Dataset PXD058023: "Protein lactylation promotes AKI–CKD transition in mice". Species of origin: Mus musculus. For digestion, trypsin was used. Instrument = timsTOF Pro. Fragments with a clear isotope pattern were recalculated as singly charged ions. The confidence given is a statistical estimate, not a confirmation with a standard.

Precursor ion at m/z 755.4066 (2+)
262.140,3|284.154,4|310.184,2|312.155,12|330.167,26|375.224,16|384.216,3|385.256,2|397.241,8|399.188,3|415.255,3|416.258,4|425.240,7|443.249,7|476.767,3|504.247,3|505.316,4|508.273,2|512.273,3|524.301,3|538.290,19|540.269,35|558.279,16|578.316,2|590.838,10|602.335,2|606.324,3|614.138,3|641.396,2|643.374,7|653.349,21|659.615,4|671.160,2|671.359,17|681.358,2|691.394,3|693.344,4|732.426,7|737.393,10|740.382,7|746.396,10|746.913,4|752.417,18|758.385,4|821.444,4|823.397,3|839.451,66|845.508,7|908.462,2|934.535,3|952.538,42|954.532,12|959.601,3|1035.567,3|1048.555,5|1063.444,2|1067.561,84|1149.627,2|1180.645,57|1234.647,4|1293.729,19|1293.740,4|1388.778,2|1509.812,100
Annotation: 262.140 = y2+, 375.224 = y3+, 538.290 = y4+, 752.417 = y5+, 839.451 = y6+, 952.538 = y7+, 476.767 = y7++, 1067.561 = y8+, 1180.645 = y9+, 1293.729 = y10+, 330.167 = b3+, 443.249 = b4+, 558.279 = b5+, 671.359 = b6+, 758.385 = b7+, 821.444 = y6-H2O+, 934.535 = y7-H2O+, 312.155 = b3-H2O+, 425.240 = b4-H2O+, 540.269 = b5-H2O+, 653.349 = b6-H2O+, 740.382 = b7-H2O+, 415.255 = a4+, 746.396 = precursor-H2O++, 1509.812 = precursor+, 578.316 = internal LSK(hib)Y
Call: ESILDLSK(hib)YIDK
Conf.: 90%
PTMs: hydroxyisobutyrylation on K8 | Formula: C68H112N14O24 | Precursor mass error: +0.8 ppm | Explained intensity: 80% | Neutral mass: 1508.799 Da